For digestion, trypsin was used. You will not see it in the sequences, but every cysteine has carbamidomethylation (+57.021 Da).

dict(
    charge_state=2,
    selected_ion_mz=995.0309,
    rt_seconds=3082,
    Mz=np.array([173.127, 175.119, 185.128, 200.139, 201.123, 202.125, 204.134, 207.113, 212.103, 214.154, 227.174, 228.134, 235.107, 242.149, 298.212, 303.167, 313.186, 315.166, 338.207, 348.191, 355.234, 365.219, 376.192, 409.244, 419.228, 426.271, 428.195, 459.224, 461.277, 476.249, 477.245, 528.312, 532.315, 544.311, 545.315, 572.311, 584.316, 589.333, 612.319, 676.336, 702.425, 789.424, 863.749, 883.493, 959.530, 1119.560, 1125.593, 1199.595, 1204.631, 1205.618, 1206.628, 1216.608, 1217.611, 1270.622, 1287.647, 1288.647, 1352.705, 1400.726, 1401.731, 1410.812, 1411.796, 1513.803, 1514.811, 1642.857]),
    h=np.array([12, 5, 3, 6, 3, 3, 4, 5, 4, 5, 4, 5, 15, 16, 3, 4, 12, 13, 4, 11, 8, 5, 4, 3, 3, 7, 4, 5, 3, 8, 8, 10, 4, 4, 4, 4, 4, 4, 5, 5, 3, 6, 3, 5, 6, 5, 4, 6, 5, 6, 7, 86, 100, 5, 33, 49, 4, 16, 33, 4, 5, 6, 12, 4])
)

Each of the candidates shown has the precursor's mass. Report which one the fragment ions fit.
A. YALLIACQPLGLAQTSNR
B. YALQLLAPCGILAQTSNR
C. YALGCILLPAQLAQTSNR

Answer: B (YALQLLAPCGILAQTSNR). Series b and y, matched ions: 9 for A, 16 for B and 7 for C.

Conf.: high, 99%
Assignments:
- 175.119: y1
- 207.113: a2
- 235.107: b2
- 298.212: LLA internal
- 313.186: ALQ internal
- 348.191: b3
- 355.234: LQL internal
- 376.192: y3
- 426.271: ALQL internal
- 428.195: PCGI internal
- 459.224: b4-17
- 476.249: b4
- 477.245: y4
- 572.311: b5-17
- 589.333: b5
- 612.319: PCGILA internal
- 676.336: y6
- 702.425: b6
- 789.424: y7
- 959.530: y9
- 1119.560: y10
- 1199.595: y11-17
- 1216.608: y11
- 1217.611: y11 M+1
- 1270.622: y12-17
- 1287.647: y12
- 1288.647: y12 M+1
- 1400.726: y13
- 1513.803: y14
- 1514.811: y14 M+1